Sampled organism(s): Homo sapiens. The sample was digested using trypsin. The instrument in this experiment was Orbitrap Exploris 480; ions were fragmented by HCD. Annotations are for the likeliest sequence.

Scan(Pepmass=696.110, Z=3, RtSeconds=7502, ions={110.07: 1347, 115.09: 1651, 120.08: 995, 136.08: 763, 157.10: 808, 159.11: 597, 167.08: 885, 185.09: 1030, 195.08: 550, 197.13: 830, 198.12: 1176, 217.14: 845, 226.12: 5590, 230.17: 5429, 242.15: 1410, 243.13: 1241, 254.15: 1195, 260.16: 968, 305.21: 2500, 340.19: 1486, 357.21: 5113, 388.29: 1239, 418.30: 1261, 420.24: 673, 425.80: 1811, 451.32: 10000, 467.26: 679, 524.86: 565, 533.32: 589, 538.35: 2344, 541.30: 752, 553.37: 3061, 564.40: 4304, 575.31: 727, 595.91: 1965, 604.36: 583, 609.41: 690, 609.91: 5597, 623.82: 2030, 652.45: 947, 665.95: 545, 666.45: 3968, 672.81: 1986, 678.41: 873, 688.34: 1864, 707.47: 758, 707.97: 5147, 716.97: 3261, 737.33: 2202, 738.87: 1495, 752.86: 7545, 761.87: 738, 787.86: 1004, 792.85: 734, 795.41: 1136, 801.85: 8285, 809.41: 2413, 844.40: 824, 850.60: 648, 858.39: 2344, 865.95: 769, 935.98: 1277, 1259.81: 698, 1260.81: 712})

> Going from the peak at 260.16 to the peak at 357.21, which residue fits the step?
A residue mass of 97.05, that of proline (P), matches the observed gap of 97.05.

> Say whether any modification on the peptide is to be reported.
Yes: a TMTpro tag on the N-terminus and a TMTpro tag on K2.

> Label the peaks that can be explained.
242.15 is y(2)-H2O; 243.13 is y(2)-NH3; 260.16 is y(2); 305.21 is cleaved tag; 340.19 is y(3)-NH3; 357.21 is y(3); 418.30 is b(1); 425.80 is b(2)++; 524.86 is b(4)++; 541.30 is y(5); 553.37 is b(5)++; 609.91 is b(6)++; 666.45 is b(7)++; 707.97 is b(8)-H2O++; 716.97 is b(8)++; 850.60 is b(2)

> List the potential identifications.
(+304.21)-IK(+304.21)PTGLLTIPSPQI
Conf.: confident

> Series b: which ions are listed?
b1, b2, b4, b5, b6, b7 and b8.

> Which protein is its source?
TBC domain-containing protein kinase-like protein (TBCK, Q8TEA7), residues 880 to 893.

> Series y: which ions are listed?
y2, y3 and y5.

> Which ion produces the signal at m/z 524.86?
m/z 524.86 is b(4)++: the first 4 residues (IKPT), charge 2+.